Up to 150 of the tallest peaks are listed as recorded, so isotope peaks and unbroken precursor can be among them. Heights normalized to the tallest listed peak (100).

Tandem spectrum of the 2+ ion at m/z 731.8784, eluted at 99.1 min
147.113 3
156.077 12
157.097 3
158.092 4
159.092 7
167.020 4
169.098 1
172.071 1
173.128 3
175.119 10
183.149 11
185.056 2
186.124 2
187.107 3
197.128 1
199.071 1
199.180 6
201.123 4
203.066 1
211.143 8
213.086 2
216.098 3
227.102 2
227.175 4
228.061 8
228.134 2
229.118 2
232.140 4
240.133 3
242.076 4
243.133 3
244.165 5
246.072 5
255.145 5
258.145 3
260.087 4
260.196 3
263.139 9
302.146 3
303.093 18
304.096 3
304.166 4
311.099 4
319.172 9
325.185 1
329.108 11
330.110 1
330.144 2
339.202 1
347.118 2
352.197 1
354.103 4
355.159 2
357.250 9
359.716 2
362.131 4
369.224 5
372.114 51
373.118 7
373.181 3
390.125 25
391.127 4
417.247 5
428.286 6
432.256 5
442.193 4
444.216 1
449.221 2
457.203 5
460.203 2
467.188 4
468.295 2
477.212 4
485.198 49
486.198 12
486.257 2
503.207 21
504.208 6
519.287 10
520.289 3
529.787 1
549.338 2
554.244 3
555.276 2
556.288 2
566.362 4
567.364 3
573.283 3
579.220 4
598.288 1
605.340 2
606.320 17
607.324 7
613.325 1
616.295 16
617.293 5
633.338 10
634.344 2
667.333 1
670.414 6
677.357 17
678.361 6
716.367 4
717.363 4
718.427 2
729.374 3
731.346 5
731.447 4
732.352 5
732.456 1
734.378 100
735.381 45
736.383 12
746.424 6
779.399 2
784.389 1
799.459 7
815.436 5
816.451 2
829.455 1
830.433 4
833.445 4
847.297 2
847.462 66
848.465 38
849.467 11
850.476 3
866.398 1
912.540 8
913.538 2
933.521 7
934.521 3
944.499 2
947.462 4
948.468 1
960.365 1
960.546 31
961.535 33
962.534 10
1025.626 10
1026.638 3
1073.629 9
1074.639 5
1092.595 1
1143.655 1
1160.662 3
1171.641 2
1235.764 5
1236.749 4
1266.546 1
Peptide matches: {"(carb)-SDGSLLLGASSLSGR": 0.90}
Formula: C59H103N19O24; Monoisotopic mass: 1461.7423 Da; Precursor error: -0.1 ppm; Bonds covered: 13 of 14; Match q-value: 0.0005; Protein match: Methylosome protein WDR77 (Wdr77, Q4QR85); Location: 38-52; Species: Rattus norvegicus
Peak annotations: 158.092 is y(1)-NH3, 173.128 is internal SL-CO, 175.119 is y(1), 199.180 is internal LL-CO, 201.123 is internal SL, 216.098 is internal GAS, 227.175 is internal LL, 228.061 is b(2)-H2O, 232.140 is y(2), 240.133 is internal GSL-H2O, 242.076 is internal DGS-H2O, 246.072 is b(2), 258.145 is internal GSL, 260.087 is internal DGS, 302.146 is y(3)-NH3, 303.093 is b(3), 304.096 is b(3) isotope, 319.172 is y(3), 362.131 is a(4), 372.114 is b(4)-H2O, 373.118 is b(4)-H2O isotope, 390.125 is b(4), 391.127 is b(4) isotope, 432.256 is y(4), 485.198 is b(5)-H2O, 486.198 is b(5)-H2O isotope, 503.207 is b(5), 504.208 is b(5) isotope, 519.287 is y(5), 520.289 is y(5) isotope, 598.288 is b(6)-H2O, 606.320 is y(6), 607.324 is y(6) isotope, 616.295 is b(6), 617.293 is b(6) isotope, 677.357 is y(7), 678.361 is y(7) isotope, 716.367 is y(8)-H2O, 729.374 is b(7), 734.378 is y(8), 735.381 is y(8) isotope, 736.383 is y(8) 2nd isotope, 829.455 is y(9)-H2O, 830.433 is y(9)-NH3, 847.462 is y(9), 848.465 is y(9) isotope, 849.467 is y(9) 2nd isotope, 850.476 is y(9) 3rd isotope, 960.546 is y(10), 1073.629 is y(11), 1074.639 is y(11) isotope, 1160.662 is y(12)

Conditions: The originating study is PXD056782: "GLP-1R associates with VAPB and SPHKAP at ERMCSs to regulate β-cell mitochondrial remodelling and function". The sample material stems from Rattus norvegicus. Sample details: material: beta cell line (insulinoma cells); extract: anti-FLAG co-immunoprecipitate, on-bead tryptic digest. Digestion enzyme: trypsin. Instrument = Q Exactive; fragmentation = HCD.